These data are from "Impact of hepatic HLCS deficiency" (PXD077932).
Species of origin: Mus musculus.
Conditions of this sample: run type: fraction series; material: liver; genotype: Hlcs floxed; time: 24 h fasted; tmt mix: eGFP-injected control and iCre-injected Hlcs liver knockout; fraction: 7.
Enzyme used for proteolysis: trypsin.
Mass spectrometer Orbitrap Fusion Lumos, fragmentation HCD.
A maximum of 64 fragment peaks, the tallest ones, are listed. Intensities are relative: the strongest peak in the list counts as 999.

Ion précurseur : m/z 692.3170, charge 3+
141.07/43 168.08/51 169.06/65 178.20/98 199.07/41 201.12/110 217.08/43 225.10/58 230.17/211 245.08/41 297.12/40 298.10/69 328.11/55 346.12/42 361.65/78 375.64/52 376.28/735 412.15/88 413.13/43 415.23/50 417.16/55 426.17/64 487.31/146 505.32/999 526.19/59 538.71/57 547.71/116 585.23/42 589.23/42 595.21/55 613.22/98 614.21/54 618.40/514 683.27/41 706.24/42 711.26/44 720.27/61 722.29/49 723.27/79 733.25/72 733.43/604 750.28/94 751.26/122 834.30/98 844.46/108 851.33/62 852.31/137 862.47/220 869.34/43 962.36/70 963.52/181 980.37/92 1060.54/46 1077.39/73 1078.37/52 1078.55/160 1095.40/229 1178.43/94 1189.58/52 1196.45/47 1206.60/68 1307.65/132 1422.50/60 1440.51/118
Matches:
1. QGEDNSHTQDTEDLEK[TMT6plex] 0.99
Formula: C80[13C]4H132N23[15N]O37
Calculated mass: 2073.9290 Da
Backbone bonds with an ion: 9 of 15
Taxon: Mus musculus
Neutral mass: 2073.929 Da
Order taken from the database: Q1-H7
Annotation: 376.28 -> y1 | 505.32 -> y2 | 618.40 -> y3 | 733.43 -> y4 | 862.47 -> y5 | 963.52 -> y6 | 1078.55 -> y7 | 1206.60 -> y8 | 1307.65 -> y9 | 869.34 -> b8 | 487.31 -> y2-H2O | 844.46 -> y5-H2O | 1060.54 -> y7-H2O | 1189.58 -> y8-NH3 | 168.08 -> b2-H2O | 169.06 -> b2-NH3 | 297.12 -> b3-H2O | 298.10 -> b3-NH3 | 412.15 -> b4-H2O | 413.13 -> b4-NH3 | 526.19 -> b5-H2O | 613.22 -> b6-H2O | 614.21 -> b6-NH3 | 750.28 -> b7-H2O | 751.26 -> b7-NH3 | 375.64 -> b7-H2O++ | 851.33 -> b8-H2O | 852.31 -> b8-NH3 | 426.17 -> b8-H2O++ | 980.37 -> b9-NH3 | 1095.40 -> b10-NH3 | 547.71 -> b10-H2O++ | 1196.45 -> b11-NH3 | 1440.51 -> b13-NH3 | 720.27 -> b13-H2O++ | 199.07 -> internal-DT-H2O | 217.08 -> internal-DT | 225.10 -> internal-SH | 245.08 -> internal-ED | 328.11 -> internal-DTE-H2O | 346.12 -> internal-DTE | 230.17 -> intact tag